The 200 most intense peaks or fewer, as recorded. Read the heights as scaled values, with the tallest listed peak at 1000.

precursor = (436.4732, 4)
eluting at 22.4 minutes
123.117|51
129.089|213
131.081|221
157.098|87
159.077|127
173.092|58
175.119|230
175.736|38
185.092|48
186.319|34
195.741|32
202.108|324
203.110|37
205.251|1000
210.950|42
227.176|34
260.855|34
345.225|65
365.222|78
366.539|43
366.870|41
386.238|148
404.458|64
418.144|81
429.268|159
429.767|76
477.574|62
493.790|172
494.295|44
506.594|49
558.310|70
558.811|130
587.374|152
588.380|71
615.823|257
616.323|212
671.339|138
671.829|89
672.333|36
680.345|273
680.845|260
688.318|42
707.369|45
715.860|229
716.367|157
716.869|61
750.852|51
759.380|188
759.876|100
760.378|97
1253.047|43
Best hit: GAPSAEDEEKIRDAVR
Confidence: 0.99
Modified residues: none
Theoretical neutral mass: 1741.8595 Da
Explained intensity: 50%
Cleavages seen: 11 of 15
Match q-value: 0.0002
Taxon: Pyrococcus furiosus
Measured neutral mass: 1741.864 Da
Stretches of unproven order: G1-A2, I11-D13, A14-V15
Labelled peaks:
y1	175.119
y3	345.225
y6^2+	365.222
y14^4+	404.458
y7^2+	429.268
y7^2+ isotope	429.767
y12^3+	477.574
y8^2+	493.790
y8^2+ isotope	494.295
y13^3+	506.594
y9^2+	558.310
y10^2+	615.823
y10^2+ isotope	616.323
y11-H2O^2+	671.339
y11-NH3^2+	671.829
y11-NH3^2+ isotope	672.333
y11^2+	680.345
y11^2+ isotope	680.845
y12^2+	715.860
y12^2+ isotope	716.367
y12^2+ 2nd isotope	716.869
y13^2+	759.380
y13^2+ isotope	759.876
y13^2+ 2nd isotope	760.378

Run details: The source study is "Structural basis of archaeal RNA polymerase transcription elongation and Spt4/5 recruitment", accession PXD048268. Organism of origin: Pyrococcus furiosus. Sample conditions: strain: HisOnly; material: His-tag affinity eluate from cell lysate; genotype: plasmid expressing 6xHis-tag only; treatment: pulldown bait: His-tag only (control); time: 12 hours growth; medium: half-strength SME with yeast extract, peptone, pyruvate; setting: 95 °C, anaerobic. Proteins were proteolysed with trypsin. The mass spectrometer used for acquisition was Q Exactive HF.